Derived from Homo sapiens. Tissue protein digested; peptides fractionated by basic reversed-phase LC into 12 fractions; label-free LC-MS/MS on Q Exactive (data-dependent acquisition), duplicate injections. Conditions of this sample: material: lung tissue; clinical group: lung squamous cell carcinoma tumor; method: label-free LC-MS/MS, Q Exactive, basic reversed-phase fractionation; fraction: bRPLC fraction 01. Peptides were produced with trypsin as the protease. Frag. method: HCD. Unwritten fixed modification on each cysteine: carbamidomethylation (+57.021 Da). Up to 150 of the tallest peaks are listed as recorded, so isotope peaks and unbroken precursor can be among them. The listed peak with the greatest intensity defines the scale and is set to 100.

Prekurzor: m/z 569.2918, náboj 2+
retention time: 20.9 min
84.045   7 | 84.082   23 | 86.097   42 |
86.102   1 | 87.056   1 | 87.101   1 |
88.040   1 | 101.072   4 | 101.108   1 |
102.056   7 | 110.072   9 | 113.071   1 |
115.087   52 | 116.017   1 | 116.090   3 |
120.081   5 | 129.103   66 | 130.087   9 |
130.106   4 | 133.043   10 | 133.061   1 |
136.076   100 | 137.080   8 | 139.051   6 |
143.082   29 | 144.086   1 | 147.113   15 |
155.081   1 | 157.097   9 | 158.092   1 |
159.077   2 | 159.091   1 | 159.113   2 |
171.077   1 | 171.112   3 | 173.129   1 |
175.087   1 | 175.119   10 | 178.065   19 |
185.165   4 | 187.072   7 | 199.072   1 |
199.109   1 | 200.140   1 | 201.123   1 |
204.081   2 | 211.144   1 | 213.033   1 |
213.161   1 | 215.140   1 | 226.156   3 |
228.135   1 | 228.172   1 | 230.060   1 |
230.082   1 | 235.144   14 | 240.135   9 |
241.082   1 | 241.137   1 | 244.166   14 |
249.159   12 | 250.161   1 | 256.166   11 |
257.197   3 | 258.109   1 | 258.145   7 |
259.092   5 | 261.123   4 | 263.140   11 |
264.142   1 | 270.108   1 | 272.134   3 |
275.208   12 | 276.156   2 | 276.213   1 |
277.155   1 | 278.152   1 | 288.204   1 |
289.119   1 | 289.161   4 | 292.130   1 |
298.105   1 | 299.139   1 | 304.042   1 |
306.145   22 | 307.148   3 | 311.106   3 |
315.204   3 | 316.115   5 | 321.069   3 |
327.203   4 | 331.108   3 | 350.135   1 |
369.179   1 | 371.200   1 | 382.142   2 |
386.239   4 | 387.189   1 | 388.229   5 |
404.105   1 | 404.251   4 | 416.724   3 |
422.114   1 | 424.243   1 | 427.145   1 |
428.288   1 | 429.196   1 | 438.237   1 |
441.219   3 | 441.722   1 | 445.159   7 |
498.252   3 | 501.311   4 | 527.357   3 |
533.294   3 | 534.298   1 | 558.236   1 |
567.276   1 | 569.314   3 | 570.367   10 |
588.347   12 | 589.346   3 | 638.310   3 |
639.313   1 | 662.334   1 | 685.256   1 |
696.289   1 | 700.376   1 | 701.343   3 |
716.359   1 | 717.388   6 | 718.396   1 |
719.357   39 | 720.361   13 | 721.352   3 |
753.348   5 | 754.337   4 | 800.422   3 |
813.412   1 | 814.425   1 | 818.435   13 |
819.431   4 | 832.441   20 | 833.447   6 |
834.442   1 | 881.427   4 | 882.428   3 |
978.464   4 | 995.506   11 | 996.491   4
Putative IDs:
#1 (carb)-VYIGEEEKK	99%
Mods: carbamylation on the N-terminus
Molecular formula: C50H80N12O18
Share of listed intensity explained: 64%
Species: Homo sapiens
Neutral mass: 1136.569 Da
Order taken from the database: none
Peak identities: Y immonium = 136.076 | y1-H2O+ = 129.103 | a1+ = 115.087 | L/I immonium = 86.097 | y6+ = 719.357 | b1+ = 143.082 | K-NH3 immonium = 84.082 | b2+ = 306.145 | y7+ = 832.441 | y1+ = 147.113 | y6+ isotope = 720.361 | int YI-CO = 249.159 | y2+ = 275.208 | y8+ = 995.506 | y1-NH3+ = 130.087 | Y immonium isotope = 137.080 | int GEEE = 445.159 | int GE = 187.072 | E-H2O immonium = 84.045 | E immonium = 102.056 | y4-H2O++ = 258.145 | y7+ isotope = 833.447 | int EE = 259.092 | int GEE = 316.115 | y3+ = 404.251 | y1-H2O+ isotope = 130.106 | y3-H2O+ = 386.239 | y7++ = 416.724 | b2+ isotope = 307.148 | y8++ = 498.252 | y2-H2O+ = 257.197 | int IG = 171.112 | y4+ = 533.294 | y6-H2O+ = 701.343 | a1+ isotope = 116.090 | int GE-CO = 159.077 | y5+ = 662.334 | int EEK = 387.189 | int EE-H2O = 241.082 | L/I immonium isotope = 87.101 | int YI = 277.155 | K immonium = 101.108 | b1+ isotope = 144.086 | int GEE-H2O = 298.105 | int EEK-H2O = 369.179 | int YI-CO isotope = 250.161 | y2+ isotope = 276.213 | int IGEE = 429.196 | y4+ isotope = 534.298 | a2+ = 278.152